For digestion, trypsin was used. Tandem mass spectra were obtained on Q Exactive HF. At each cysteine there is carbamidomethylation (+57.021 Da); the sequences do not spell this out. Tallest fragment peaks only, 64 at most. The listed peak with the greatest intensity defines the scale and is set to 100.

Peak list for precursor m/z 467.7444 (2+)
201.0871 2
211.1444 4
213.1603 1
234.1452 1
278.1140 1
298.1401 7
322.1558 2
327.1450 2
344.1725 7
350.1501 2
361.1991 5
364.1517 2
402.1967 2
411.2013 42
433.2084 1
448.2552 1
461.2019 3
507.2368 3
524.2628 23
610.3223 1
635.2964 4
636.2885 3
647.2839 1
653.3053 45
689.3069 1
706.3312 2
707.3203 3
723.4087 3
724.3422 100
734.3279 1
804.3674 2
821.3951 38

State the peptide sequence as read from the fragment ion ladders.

Converting the precursor at m/z 467.7444 (2+) to neutral mass gives 933.474 Da.

y series, C-terminal end first, starting from the mass of water plus a proton (19.018):
y2 361.1991: +342.1813 = a gap that could be R + W
y3 524.2628: +163.0637 = Y
y4 653.3053: +129.0425 = E
y5 724.3422: +71.0369 = A
y6 821.3951: +97.0529 = P
From: last y ion; to: whole peptide (MH+); difference: 113.09 = L/I

So far the sequence reads LPAEY[342.1813], with masses in place of the unread parts. L stands for leucine or isoleucine, which have the same mass.

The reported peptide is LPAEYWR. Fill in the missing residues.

Gap 342.1813 -> WR (342.180)
Total: 933.471 Da calculated, 933.474 Da from the precursor.

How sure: firm
Identified fragments: internal AE (201.0871), b2 (211.1444), internal PAE (298.1401), internal YW-CO (322.1558), y2-NH3 (344.1725), internal YW (350.1501), y2 (361.1991), internal AEY (364.1517), y6-H2O++ (402.1967), y6++ (411.2013), internal PAEY (461.2019), y3-NH3 (507.2368), y3 (524.2628), y4-H2O (635.2964), internal PAEYW (647.2839), y4 (653.3053), y5-H2O (706.3312), y5-NH3 (707.3203), y5 (724.3422), y6-NH3 (804.3674), y6 (821.3951)